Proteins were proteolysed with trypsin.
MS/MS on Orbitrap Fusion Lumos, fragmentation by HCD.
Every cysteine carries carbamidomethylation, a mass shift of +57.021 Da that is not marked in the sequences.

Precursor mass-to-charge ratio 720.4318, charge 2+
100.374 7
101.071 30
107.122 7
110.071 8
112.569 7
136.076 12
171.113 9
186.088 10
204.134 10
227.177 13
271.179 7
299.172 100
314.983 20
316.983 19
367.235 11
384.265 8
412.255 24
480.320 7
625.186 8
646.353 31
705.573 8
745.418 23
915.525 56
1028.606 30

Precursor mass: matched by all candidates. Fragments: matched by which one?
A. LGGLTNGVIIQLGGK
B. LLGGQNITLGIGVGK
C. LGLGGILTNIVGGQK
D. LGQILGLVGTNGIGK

Candidate D.

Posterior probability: 0.99
Fragment ions:
- Q immonium, 101.071
- b2, 171.113
- int(GQ), 186.088
- y2, 204.134
- int(IL), 227.177
- a3, 271.179
- b3, 299.172
- b4, 412.255
- y7, 646.353
- y8, 745.418
- y10, 915.525
- y11, 1028.606